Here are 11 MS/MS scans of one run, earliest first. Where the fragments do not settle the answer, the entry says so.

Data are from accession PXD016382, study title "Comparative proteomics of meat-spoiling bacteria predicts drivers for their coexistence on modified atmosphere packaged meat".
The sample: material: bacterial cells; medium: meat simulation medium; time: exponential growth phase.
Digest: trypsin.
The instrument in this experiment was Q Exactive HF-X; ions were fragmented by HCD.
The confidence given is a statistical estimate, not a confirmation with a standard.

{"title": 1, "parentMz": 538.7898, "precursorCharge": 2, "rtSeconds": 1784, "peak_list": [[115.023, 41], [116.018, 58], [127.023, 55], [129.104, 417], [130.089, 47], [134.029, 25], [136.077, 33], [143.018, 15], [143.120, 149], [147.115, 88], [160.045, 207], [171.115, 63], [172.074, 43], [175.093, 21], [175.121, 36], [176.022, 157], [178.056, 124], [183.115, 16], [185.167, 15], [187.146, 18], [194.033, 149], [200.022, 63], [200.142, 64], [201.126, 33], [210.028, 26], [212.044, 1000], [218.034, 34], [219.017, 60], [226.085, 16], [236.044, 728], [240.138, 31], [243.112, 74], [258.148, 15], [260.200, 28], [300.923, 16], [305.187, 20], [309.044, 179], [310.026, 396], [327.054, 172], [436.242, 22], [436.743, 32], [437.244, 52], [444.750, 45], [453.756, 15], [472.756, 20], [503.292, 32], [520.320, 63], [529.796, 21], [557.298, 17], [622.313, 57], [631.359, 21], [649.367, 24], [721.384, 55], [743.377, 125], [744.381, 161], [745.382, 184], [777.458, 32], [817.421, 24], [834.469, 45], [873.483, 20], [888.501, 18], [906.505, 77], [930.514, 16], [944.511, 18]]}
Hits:
1. NGALVSTETGK 0.90
Modifications: none
Calculated mass: 1075.5510 Da
Explained intensity: 15%
Residues whose order the peaks leave open: N1-G2, S6-E8, T9-G10
Interpreted peaks: 129.104: y1-H2O, 147.115: y1, 243.112: b3, 622.313: y6, 721.384: y7, 130.089: y1-NH3, 834.469: y8, 172.074: b2, 305.187: y3, 944.511: y10-H2O, 226.085: b3-NH3
Likely co-fragmented peptide: AVEKEPYLK, charge 2, m/z 538.81; its peaks: 171.115: b2, 260.200: y2, 520.320: y4, 557.298: b5, 649.367: y5, 777.458: y6, 817.421: b7, 906.505: y7

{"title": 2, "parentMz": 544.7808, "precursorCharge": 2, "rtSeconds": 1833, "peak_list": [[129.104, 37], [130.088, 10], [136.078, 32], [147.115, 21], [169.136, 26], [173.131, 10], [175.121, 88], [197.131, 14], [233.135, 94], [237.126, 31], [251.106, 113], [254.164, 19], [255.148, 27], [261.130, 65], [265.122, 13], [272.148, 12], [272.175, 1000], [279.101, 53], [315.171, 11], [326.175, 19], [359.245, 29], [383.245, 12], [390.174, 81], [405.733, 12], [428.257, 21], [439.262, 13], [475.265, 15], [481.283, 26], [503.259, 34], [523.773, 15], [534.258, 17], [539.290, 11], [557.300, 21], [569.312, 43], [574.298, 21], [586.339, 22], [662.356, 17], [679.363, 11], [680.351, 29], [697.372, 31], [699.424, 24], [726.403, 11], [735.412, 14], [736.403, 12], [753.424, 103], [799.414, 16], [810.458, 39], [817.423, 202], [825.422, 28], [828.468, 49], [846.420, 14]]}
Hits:
1. DYLQGEHVK 0.90
Modifications: none
Calculated mass: 1087.5298 Da
Explained intensity: 17%
Taxon: Carnobacterium maltaromaticum
Residues whose order the peaks leave open: D1-Y2, G5-E6, H7-V8
Interpreted peaks: 251.106: a2, 279.101: b2, 569.312: y5, 810.458: y7, 129.104: y1-H2O, 136.078: imm Y, 697.372: y6, 680.351: y6-NH3, 147.115: y1, 405.733: y7++, 383.245: y3, 679.363: y6-H2O, 130.088: y1-NH3

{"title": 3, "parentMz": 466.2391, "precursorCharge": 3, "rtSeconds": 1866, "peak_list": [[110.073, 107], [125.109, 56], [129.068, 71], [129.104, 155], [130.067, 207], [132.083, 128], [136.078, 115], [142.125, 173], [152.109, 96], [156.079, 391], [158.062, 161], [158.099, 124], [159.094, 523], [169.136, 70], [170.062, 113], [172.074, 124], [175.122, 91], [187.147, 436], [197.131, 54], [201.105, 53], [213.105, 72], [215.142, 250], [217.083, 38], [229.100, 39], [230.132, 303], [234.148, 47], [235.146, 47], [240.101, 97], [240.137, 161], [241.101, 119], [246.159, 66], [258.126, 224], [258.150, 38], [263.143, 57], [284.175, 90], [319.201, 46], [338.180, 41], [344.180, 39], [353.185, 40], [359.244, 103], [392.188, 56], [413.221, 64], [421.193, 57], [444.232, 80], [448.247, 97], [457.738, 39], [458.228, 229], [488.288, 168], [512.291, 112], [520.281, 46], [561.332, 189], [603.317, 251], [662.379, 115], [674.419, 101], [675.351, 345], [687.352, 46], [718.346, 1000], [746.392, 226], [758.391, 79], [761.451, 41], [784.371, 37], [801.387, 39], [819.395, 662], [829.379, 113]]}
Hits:
1. LSVHNGEEQLDR 0.60
Interpreted peaks: 829.379: y7-NH3, 110.073: imm H, 175.122: y1

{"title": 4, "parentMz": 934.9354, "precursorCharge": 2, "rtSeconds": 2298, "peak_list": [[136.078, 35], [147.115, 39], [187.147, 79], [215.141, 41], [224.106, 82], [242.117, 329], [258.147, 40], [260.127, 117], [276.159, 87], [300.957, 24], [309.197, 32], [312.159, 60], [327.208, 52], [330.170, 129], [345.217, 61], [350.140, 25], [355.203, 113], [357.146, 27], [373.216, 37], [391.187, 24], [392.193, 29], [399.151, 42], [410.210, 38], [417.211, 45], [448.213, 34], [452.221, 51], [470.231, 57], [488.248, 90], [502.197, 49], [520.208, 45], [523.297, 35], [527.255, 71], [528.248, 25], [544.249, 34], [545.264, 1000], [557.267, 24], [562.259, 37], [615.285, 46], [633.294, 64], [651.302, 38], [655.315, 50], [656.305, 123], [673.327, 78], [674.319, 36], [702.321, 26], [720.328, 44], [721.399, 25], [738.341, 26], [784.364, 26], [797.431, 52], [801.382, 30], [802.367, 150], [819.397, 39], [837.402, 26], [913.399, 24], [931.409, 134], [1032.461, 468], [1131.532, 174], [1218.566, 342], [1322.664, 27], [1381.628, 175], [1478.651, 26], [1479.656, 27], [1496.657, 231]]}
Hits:
1. ASTIDYSVTEEQPGDEK 0.99
Modifications: none
Calculated mass: 1867.8323 Da
Explained intensity: 80%
Taxon: Carnobacterium maltaromaticum
Residues whose order the peaks leave open: A1-T3
Interpreted peaks: 545.264: y5, 1032.461: y9, 1218.566: y11, 242.117: b3-H2O, 1496.657: y13, 1381.628: y12, 1131.532: y10, 802.367: y7, 931.409: y8, 330.170: int TID, 260.127: b3, 355.203: b4-H2O, 276.159: y2, 187.147: int TI-CO, 673.327: y6, 527.255: y5-H2O, 633.294: b6-H2O, 345.217: a4, 312.159: int TID-H2O, 470.231: b5-H2O, 655.315: y6-H2O, 720.328: b7-H2O, 215.141: int TI, 258.147: y2-H2O, 819.397: b8-H2O, 147.115: y1, 651.302: b6, 373.216: b4, 136.078: imm Y, 448.213: y4, 1479.656: y13-H2O isotope, 784.364: y7-H2O, 1478.651: y13-H2O, 738.341: b7, 837.402: b8, 391.187: y3, 557.267: y10-H2O++, 913.399: y8-H2O

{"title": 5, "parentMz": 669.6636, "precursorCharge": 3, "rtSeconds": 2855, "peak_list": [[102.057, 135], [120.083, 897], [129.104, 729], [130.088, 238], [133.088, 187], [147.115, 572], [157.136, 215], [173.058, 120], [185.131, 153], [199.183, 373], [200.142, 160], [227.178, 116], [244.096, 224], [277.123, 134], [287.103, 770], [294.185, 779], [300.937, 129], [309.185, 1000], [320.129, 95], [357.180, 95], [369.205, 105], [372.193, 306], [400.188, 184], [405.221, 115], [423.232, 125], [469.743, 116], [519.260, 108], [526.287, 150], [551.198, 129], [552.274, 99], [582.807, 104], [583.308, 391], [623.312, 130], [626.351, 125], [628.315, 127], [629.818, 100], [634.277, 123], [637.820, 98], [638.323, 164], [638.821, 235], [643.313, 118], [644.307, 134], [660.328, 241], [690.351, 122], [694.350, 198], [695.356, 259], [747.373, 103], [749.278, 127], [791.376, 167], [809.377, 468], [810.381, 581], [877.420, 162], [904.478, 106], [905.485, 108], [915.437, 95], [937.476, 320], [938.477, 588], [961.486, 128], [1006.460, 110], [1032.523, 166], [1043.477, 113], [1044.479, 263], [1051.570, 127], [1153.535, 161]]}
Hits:
1. M[+15.9949]TEENQIIAGLYGEGTHK 0.90
Modifications: oxidation on M1
Calculated mass: 2005.9415 Da
Explained intensity: 16%
Taxon: Carnobacterium maltaromaticum
Residues whose order the peaks leave open: M1-Q6, G10-L11, G13-H17
Interpreted peaks: 129.104: y1-H2O, 147.115: y1, 130.088: y1-NH3, 791.376: y7, 1032.523: y10, 102.057: imm E, 961.486: y9, 749.278: b6, 628.315: y6

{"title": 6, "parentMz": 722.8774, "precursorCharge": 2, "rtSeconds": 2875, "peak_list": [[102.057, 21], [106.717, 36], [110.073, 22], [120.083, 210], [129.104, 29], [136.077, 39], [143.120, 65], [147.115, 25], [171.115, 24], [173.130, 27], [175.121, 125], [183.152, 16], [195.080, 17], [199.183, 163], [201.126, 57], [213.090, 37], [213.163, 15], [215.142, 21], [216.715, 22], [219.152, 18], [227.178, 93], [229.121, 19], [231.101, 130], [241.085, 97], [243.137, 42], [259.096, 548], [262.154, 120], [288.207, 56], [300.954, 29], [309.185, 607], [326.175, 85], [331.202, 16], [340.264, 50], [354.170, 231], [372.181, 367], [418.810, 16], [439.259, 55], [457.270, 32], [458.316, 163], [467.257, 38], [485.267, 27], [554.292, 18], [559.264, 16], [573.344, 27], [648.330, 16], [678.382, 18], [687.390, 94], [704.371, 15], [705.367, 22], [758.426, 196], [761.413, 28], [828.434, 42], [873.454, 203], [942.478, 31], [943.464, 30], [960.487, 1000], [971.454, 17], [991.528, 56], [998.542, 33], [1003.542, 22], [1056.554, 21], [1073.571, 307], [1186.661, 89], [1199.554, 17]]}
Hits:
1. EELISDANDGLIR 0.99
Modifications: none
Calculated mass: 1443.7205 Da
Explained intensity: 71%
Taxon: Carnobacterium maltaromaticum
Residues whose order the peaks leave open: G10-L11
Interpreted peaks: 960.487: y9, 259.096: b2, 372.181: b3, 1073.571: y10, 354.170: b3-H2O, 873.454: y8, 758.426: y7, 199.183: int LI-CO, 458.316: y4, 231.101: a2, 175.121: y1, 241.085: b2-H2O, 687.390: y6, 227.178: int LI, 1186.661: y11, 143.120: int GL-CO, 201.126: int IS, 288.207: y2, 243.137: int EL, 467.257: b4-H2O, 457.270: a4, 942.478: y9-H2O, 943.464: y9-NH3, 485.267: b4, 573.344: y5, 173.130: int IS-CO, 171.115: int GL, 215.142: int EL-CO, 1056.554: y10-NH3, 102.057: a1, 554.292: b5-H2O

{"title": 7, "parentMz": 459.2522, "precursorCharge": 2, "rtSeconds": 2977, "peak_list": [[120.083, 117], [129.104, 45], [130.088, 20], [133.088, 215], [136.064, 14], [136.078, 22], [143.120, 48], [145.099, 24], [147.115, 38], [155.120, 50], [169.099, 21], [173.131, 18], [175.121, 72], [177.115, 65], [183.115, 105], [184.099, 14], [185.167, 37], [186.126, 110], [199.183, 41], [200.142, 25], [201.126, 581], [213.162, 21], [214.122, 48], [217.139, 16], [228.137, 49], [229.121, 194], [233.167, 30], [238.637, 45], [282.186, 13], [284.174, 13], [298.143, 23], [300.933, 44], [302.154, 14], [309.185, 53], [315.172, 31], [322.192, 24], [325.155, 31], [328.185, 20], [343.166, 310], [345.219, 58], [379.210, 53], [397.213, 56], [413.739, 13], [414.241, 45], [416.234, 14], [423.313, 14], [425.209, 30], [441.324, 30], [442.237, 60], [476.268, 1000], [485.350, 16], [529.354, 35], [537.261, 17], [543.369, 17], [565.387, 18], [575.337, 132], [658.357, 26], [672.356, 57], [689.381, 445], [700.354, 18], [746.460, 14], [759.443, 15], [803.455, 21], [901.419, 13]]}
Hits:
1. NLDVPGFR 0.99
Modifications: none
Calculated mass: 916.4767 Da
Explained intensity: 59%
Taxon: Carnobacterium divergens
Residues whose order the peaks leave open: none
Interpreted peaks: 476.268: y4, 201.126: int LD-CO, 343.166: b3, 229.121: int LD, 575.337: y5, 120.083: imm F, 175.121: y1, 442.237: b4, 672.356: y6-H2O, 379.210: y3, 228.137: b2, 238.637: y4++, 414.241: a4, 325.155: b3-H2O, 315.172: a3, 425.209: b4-NH3, 200.142: a2, 322.192: y2, 803.455: y7, 302.154: int PGF

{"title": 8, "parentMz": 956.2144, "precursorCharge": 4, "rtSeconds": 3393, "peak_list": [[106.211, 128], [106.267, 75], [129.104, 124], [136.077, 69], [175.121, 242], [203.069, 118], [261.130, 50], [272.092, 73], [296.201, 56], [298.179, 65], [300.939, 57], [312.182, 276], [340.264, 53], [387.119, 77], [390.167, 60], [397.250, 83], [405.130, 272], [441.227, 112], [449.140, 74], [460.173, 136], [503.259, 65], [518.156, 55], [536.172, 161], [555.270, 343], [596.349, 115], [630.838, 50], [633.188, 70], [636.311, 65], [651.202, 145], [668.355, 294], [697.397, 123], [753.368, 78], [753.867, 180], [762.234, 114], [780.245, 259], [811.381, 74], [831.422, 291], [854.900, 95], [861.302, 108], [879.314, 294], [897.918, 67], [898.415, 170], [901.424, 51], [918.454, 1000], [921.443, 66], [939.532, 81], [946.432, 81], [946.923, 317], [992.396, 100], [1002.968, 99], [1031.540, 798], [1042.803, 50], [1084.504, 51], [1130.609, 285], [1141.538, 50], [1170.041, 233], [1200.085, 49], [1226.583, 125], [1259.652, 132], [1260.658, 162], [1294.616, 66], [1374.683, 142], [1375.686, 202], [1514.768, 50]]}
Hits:
1. DGKPVVTPSQDM[+15.9949]VLGNYYLTMEEEGREGEGMVFK 0.60
Interpreted peaks: 1170.041: y20++, 1226.583: y21++, 129.104: y1-H2O, 697.397: b7, 596.349: b6, 1002.968: y17++, 136.077: imm Y, 921.443: y16++, 636.311: b12++, 1084.504: y18++, 1141.538: y19++

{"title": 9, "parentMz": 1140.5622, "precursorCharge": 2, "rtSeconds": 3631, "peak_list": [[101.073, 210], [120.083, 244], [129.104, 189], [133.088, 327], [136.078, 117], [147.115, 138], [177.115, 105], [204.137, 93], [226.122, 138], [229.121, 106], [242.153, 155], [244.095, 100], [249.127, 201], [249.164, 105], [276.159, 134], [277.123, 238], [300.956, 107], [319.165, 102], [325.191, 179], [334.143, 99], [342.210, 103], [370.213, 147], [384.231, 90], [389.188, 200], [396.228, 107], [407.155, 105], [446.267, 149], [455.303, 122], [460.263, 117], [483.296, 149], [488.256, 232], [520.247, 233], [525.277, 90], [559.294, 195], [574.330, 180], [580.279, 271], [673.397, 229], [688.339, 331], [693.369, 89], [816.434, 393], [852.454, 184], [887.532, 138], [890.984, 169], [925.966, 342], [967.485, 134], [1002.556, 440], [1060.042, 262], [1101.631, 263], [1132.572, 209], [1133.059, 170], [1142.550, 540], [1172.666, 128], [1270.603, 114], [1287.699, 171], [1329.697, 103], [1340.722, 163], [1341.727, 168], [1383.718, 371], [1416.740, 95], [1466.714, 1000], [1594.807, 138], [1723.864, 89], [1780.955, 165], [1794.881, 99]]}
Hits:
1. IYQDIVNGM[+15.9949]NYFLINFDGK 0.90
Modifications: oxidation on M9
Calculated mass: 2279.0933 Da
Explained intensity: 15%
Taxon: Carnobacterium maltaromaticum
Residues whose order the peaks leave open: I1-D4, I5-L13, N15-F16
Interpreted peaks: 580.279: y5, 120.083: imm F, 520.247: b4, 101.073: imm Q, 129.104: y1-H2O, 147.115: y1, 136.078: imm Y, 249.164: a2, 319.165: y3, 204.137: y2, 693.369: y6

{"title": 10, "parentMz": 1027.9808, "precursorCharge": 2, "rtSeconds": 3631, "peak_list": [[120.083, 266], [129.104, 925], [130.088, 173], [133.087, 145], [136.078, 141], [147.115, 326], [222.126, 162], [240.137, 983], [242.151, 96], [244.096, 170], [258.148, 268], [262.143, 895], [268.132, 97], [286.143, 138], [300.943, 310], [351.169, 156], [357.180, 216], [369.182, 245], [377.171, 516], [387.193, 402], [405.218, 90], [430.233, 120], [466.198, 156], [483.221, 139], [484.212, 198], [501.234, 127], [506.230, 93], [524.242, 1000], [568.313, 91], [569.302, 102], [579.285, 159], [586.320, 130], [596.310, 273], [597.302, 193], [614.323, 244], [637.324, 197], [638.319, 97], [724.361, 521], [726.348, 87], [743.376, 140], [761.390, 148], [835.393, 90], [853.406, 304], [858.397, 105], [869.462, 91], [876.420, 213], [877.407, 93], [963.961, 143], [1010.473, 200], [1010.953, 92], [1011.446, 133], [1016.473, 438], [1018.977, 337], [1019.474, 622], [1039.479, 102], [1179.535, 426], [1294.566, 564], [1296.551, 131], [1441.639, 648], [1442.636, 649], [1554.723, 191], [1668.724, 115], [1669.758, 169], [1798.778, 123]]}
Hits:
1. EKENLFDYYESIFDDK 0.99
Modifications: none
Calculated mass: 2053.9157 Da
Explained intensity: 78%
Taxon: Carnobacterium maltaromaticum
Residues whose order the peaks leave open: E1-K2
Interpreted peaks: 524.242: y4, 240.137: b2-H2O, 129.104: y1-H2O, 262.143: y2, 1442.636: y11 isotope, 1441.639: y11, 1019.474: precursor-NH3++, 1294.566: y10, 724.361: y6, 377.171: y3, 1016.473: y8, 1179.535: y9, 387.193: b3, 1018.977: precursor-H2O++, 147.115: y1, 853.406: y7, 596.310: b5-H2O, 258.148: b2, 120.083: imm F, 369.182: b3-H2O, 614.323: b5, 357.180: int ENL, 876.420: b7, 484.212: b4-NH3, 637.324: y5, 1554.723: y12, 130.088: y1-NH3, 244.096: int EN, 761.390: b6, 136.078: imm Y, 743.376: b6-H2O, 483.221: b4-H2O, 501.234: b4, 1039.479: b8, 506.230: y4-H2O, 835.393: y7-H2O

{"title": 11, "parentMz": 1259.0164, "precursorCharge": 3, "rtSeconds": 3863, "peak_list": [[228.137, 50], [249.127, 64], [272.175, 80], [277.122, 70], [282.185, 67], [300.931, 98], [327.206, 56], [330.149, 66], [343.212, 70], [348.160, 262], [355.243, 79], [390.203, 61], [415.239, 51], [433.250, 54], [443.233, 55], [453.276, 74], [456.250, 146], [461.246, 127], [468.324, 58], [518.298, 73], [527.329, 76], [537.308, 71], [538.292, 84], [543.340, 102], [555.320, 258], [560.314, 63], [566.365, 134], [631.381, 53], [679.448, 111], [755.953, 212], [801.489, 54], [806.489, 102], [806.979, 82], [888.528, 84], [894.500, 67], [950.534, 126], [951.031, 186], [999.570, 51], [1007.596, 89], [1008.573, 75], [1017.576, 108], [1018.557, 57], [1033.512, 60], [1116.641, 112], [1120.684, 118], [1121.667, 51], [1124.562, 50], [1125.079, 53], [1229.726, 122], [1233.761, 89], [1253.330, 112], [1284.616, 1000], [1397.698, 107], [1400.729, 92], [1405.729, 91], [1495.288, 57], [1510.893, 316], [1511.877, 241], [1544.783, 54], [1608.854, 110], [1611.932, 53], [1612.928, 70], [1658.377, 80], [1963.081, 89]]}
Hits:
1. EFAIVNLDTLNRFEDGTEVTPALLVESGIIKNEK 0.90
Modifications: none
Calculated mass: 3773.9727 Da
Explained intensity: 36%
Taxon: Carnobacterium maltaromaticum
Residues whose order the peaks leave open: E1-F2, N6-D15, G16-V19, P21-L23, G28-I29, N32-K34
Interpreted peaks: 1510.893: y14, 348.160: b3, 755.953: y14++, 461.246: b4, 1229.726: y11, 1116.641: y10, 1253.330: precursor-NH3+++, 1017.576: y9, 806.489: y15++, 888.528: y8, 518.298: y4, 1612.928: y15 isotope, 277.122: b2, 282.185: int PAL, 330.149: b3-H2O, 249.127: a2, 560.314: b5, 390.203: y3, 327.206: int IVN, 443.233: b4-H2O, 433.250: a4, 801.489: y7, 631.381: y5, 1611.932: y15, 999.570: y19++, 1124.562: b20-NH3++
Likely co-fragmented peptide: EVLNVPELILIPC[+57.0215]GNGDEIVAPR, charge 2, m/z 1259.19; its peaks: 272.175: y2, 343.212: y3, 456.250: b4, 555.320: b5, 894.500: b8, 1233.761: b11, 1284.616: y12, 1397.698: y13